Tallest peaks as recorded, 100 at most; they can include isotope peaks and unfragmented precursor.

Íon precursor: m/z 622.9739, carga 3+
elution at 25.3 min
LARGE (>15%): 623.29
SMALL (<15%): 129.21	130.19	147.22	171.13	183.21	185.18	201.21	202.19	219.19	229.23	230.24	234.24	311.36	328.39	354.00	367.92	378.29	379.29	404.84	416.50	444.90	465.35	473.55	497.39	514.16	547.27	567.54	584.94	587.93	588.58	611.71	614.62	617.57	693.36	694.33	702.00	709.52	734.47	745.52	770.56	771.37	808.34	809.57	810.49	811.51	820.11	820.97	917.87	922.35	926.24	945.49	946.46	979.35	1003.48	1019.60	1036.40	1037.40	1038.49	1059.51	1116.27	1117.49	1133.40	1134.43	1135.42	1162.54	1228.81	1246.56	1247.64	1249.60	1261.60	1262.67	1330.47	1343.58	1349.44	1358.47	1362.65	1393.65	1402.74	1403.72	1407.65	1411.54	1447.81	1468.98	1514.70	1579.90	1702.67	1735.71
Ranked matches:
* DLVHRLPGGNN[Deamidated]SNNSGSK (confidence 0.90)
PTMs: deamidation on N11
Molecular formula: C75H123N27O29
Calculated monoisotopic mass: 1865.8980 Da
Precursor error: +1.0 ppm
Share of listed intensity explained: 38%
Protein: Catenin delta-2 (Ctnnd2, O35927)
Taxon: Mus musculus
Precursor neutral mass: 1865.900 Da
Residues the ladder does not order: S12-N14, S15-G16
Marked peaks:
| m/z | ion |
|---|---|
| 147.22 | y1 |
| 234.24 | y2 |
| 378.29 | y4 |
| 693.36 | y7 |
| 808.34 | y8 |
| 404.84 | y8²⁺ |
| 922.35 | y9 |
| 1036.40 | y11 |
| 1133.40 | y12 |
| 567.54 | y12²⁺ |
| 1246.56 | y13 |
| 1402.74 | y14 |
| 702.00 | y14²⁺ |
| 770.56 | y15²⁺ |
| 514.16 | y15³⁺ |
| 820.11 | y16²⁺ |
| 547.27 | y16³⁺ |
| 584.94 | y17³⁺ |
| 229.23 | b2 |
| 328.39 | b3 |
| 465.35 | b4 |
| 311.36 | b5²⁺ |
| 734.47 | b6 |
| 367.92 | b6²⁺ |
| 416.50 | b7²⁺ |
| 444.90 | b8²⁺ |
| 473.55 | b9²⁺ |
| 1059.51 | b10 |
| 354.00 | b10³⁺ |
| 587.93 | b11²⁺ |
| 745.52 | b14²⁺ |
| 497.39 | b14³⁺ |
| 129.21 | y1-H2O |
| 201.21 | a2 |
| 379.29 | y4 isotope |
| 694.33 | y7 isotope |
| 1037.40 | y11 isotope |
| 1134.43 | y12 isotope |
| 1247.64 | y13 isotope |

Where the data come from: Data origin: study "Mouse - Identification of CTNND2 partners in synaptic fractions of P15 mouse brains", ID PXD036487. The sample was sourced from Mus musculus. Conditions of this sample: strain: Swiss; material: brain synaptic membrane fraction; time: postnatal day 15. Proteins were cut into peptides with trypsin. Spectra from Orbitrap Fusion, fragmentation method HCD. Fragment m/z values are accurate only to about 0.5.